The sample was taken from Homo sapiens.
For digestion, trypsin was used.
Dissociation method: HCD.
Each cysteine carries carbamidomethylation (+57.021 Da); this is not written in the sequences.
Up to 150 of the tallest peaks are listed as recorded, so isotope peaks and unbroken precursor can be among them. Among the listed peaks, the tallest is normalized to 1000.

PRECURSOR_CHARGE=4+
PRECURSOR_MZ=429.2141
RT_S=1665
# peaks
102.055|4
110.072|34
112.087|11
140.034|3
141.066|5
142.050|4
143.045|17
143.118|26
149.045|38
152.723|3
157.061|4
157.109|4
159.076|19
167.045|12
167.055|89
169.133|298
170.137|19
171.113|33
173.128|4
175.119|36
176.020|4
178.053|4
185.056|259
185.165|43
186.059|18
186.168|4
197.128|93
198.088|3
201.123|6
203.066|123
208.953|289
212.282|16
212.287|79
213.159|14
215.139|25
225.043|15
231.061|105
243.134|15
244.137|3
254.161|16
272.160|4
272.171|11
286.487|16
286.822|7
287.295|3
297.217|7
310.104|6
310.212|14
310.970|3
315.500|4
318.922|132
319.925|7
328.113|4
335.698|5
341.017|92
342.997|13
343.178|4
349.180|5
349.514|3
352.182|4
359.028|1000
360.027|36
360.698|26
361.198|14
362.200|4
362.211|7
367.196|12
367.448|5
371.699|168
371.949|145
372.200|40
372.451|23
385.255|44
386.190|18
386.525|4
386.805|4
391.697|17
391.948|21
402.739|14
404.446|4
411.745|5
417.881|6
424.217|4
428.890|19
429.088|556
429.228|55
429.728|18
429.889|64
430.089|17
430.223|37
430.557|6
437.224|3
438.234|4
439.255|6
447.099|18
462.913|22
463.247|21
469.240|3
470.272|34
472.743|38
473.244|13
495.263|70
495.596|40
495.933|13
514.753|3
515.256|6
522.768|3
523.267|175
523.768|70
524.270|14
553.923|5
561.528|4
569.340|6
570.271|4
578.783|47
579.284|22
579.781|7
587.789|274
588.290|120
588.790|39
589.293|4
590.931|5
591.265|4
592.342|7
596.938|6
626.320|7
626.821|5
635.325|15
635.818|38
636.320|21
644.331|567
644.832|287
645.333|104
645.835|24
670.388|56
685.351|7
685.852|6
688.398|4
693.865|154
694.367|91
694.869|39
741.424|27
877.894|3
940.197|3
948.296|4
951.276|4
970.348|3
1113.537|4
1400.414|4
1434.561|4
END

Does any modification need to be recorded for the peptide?
Negative.

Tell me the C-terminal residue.
R, that is, arginine.

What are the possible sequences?
DDPVLETSHQNFRR
ID confidence: 0.99
Other candidates: none close

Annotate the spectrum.
102.06 -> imm(E), 110.07 -> imm(H), 112.09 -> imm(R-NH3), 157.11 -> y1-H2O, 175.12 -> y1, 203.07 -> a2, 231.06 -> b2, 286.49 -> y6 3+, 286.82 -> y6 3+ iso1, 310.10 -> b3-H2O, 310.21 -> int PVL, 315.50 -> y7 3+, 328.11 -> b3, 349.18 -> y8 3+, 349.51 -> y8 3+ iso1, 352.18 -> y5-NH3 2+, 360.70 -> y5 2+, 361.20 -> y5 2+ iso1, 371.70 -> y12 4+, 371.95 -> y12 4+ iso1, 372.20 -> y12 4+ iso2, 372.45 -> y12 4+ iso3, 439.26 -> int PVLE, 462.91 -> y11 3+, 463.25 -> y11 3+ iso1, 472.74 -> y7 2+, 473.24 -> y7 2+ iso1, 495.26 -> y12 3+, 495.60 -> y12 3+ iso1, 495.93 -> y12 3+ iso2, 514.75 -> y8-NH3 2+, 523.27 -> y8 2+, 523.77 -> y8 2+ iso1, 524.27 -> y8 2+ iso2, 578.78 -> y9-H2O 2+, 579.28 -> y9-H2O 2+ iso1, 579.78 -> y9-H2O 2+ iso2, 587.79 -> y9 2+, 588.29 -> y9 2+ iso1, 588.79 -> y9 2+ iso2, 589.29 -> y9 2+ iso3, 635.33 -> y10-H2O 2+, 635.82 -> y10-NH3 2+, 636.32 -> y10-NH3 2+ iso1, 644.33 -> y10 2+, 644.83 -> y10 2+ iso1, 645.33 -> y10 2+ iso2, 645.84 -> y10 2+ iso3, 685.35 -> y11-NH3 2+, 685.85 -> y11-NH3 2+ iso1, 693.87 -> y11 2+, 694.37 -> y11 2+ iso1, 694.87 -> y11 2+ iso2